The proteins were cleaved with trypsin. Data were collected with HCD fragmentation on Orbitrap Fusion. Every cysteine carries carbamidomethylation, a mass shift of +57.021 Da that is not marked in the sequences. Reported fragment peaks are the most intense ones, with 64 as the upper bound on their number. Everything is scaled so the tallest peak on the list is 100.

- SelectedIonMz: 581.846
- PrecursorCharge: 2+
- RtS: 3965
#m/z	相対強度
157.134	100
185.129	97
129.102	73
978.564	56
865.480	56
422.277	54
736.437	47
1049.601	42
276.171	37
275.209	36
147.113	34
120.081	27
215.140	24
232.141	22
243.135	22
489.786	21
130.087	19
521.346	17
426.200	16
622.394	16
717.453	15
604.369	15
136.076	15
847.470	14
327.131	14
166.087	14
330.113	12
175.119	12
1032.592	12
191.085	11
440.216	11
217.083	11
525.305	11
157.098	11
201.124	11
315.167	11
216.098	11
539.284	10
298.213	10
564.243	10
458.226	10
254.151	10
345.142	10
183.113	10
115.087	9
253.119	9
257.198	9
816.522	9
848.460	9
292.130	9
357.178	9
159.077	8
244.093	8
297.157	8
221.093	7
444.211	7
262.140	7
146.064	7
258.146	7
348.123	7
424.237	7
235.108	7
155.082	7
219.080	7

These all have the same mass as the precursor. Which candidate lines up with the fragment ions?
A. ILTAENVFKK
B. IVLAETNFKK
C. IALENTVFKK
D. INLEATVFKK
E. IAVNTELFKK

Choice C, IALENTVFKK. Matched fragment ions of the b and y series: 6 for A, 5 for B, 13 for C, 7 for D and 8 for E.

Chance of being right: 99%
Peak annotations: 120.08 [F immonium] | 129.10 [y1-H2O] | 130.09 [y1-NH3] | 147.11 [y1] | 157.13 [a2] | 183.11 [internal TV-H2O] | 185.13 [b2] | 201.12 [internal TV] | 215.14 [internal LE-CO] | 216.10 [internal NT] | 243.14 [internal LE] | 244.09 [internal EN] | 257.20 [y2-H2O] | 275.21 [y2] | 276.17 [internal FK] | 297.16 [internal NTV-H2O] | 298.21 [b3] | 315.17 [internal NTV] | 327.13 [internal ENT-H2O] | 345.14 [internal ENT] | 357.18 [internal LEN] | 422.28 [y3] | 424.24 [y7-H2O²⁺] | 444.21 [internal ENTV] | 458.23 [internal LENT] | 489.79 [y8²⁺] | 521.35 [y4] | 525.31 [y9²⁺] | 622.39 [y5] | 736.44 [y6] | 847.47 [y7-H2O] | 848.46 [y7-NH3] | 865.48 [y7] | 978.56 [y8] | 1049.60 [y9]